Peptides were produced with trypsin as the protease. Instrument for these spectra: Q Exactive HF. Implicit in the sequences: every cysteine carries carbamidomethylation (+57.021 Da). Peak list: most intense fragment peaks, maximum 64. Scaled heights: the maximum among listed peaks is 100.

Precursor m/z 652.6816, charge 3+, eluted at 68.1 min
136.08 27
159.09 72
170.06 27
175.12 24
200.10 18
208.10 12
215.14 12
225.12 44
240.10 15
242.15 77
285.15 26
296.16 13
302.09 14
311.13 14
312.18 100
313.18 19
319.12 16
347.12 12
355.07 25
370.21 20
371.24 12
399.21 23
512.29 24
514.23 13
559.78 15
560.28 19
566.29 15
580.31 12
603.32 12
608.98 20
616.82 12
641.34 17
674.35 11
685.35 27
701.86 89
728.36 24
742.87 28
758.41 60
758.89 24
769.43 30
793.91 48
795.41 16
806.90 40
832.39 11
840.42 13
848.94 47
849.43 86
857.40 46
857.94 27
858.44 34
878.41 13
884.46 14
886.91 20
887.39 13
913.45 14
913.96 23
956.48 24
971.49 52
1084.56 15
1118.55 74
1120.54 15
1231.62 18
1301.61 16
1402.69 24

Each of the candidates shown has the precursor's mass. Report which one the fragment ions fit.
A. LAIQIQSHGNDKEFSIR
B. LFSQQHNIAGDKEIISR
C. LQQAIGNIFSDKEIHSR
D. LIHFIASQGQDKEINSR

Answer C: LQQAIGNIFSDKEIHSR. Count of matched b and y ions: 1 for A, 1 for B, 17 for C and 1 for D.

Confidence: 99%
Peak annotations:
y1	175.12
internal-QA	200.10
b2-NH3	225.12
b2	242.15
internal-IGN	285.15
internal-QAI	313.18
b3	370.21
y3	399.21
y4	512.29
y9 2+	559.78
y9 2+ 13C	560.28
y5	641.34
y12 2+	701.86
y13 2+	758.41
y6	769.43
y14 2+	793.91
y15-H2O 2+	848.94
y15-NH3 2+	849.43
y15 2+	857.94
y15 2+ 13C	858.44
y7	884.46
y16-NH3 2+	913.45
y16-NH3 2+ 13C	913.96
y8	971.49
y9	1118.55
y10	1231.62
y12	1402.69